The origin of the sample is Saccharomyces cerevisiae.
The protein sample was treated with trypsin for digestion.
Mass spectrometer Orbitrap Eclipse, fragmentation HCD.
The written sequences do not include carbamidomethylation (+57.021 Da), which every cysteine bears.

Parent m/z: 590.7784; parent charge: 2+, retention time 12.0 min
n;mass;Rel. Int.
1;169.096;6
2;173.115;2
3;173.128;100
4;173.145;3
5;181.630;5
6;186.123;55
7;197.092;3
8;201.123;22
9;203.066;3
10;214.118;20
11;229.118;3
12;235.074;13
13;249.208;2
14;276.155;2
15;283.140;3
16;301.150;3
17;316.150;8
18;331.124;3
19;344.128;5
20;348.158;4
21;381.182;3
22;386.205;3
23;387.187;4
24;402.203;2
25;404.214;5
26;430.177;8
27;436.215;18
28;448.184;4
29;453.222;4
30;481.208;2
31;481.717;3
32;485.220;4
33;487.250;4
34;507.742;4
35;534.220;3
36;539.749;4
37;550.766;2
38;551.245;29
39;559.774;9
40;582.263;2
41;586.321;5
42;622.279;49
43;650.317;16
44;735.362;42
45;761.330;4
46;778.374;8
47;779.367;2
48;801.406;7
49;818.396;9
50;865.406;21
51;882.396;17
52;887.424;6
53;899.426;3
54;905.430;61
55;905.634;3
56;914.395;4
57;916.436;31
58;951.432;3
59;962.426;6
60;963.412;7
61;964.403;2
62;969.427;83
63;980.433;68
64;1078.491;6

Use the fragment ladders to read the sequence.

The precursor ion (m/z 590.7784, charge 2+) has a neutral mass of 1179.542 Da.

y ladder, starting at 19.018 for water plus a proton, read from the C-terminus:
y2 276.155: +257.137 = a gap, perhaps E + K, or R + T
y3 404.214: +128.059 = Q
y4 551.245: +147.031 = M(+15.99)
y5 650.317: +99.072 = V
y6 778.374: +128.057 = Q
y7 865.406: +87.032 = S
y8 980.433: +115.027 = D
Spacing between the final y ion and MH+: 200.12 = a gap, perhaps L/I + S, or T + V

From the N-terminus, the b series, with one proton (1.007) as its origin:
b2 201.123: +200.116 = a gap, perhaps L/I + S, or T + V
b3 316.150: +115.027 = D

Combined: [200.116 Da]DSQVM[Oxidation]Q[257.137 Da]. These steps give only the mass of each gap.

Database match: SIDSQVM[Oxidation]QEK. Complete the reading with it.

SI weighs 200.116, for the gap of 200.116.
EK weighs 257.138, for the gap of 257.137.
Total: 1179.544 Da calculated, 1179.542 Da from the precursor.

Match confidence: 0.99
Explained peaks: a2 173.128, y8 980.433, y8-CH4SO 916.436, y4 551.245, b2 201.123, y7 865.406, y5 650.317, y6 778.374, b3 316.150, y7-CH4SO 801.406, y8-NH3 963.412, y8-H2O 962.426, y5-CH4SO 586.321, y3 404.214, y4-CH4SO 487.250, y3-NH3 387.187, y8-H2O²⁺ 481.717, y4-NH3 534.220, DSQ internal 331.124, y3-H2O 386.205, y6-NH3²⁺ 381.182, parent-NH3²⁺ 582.263, y2 276.155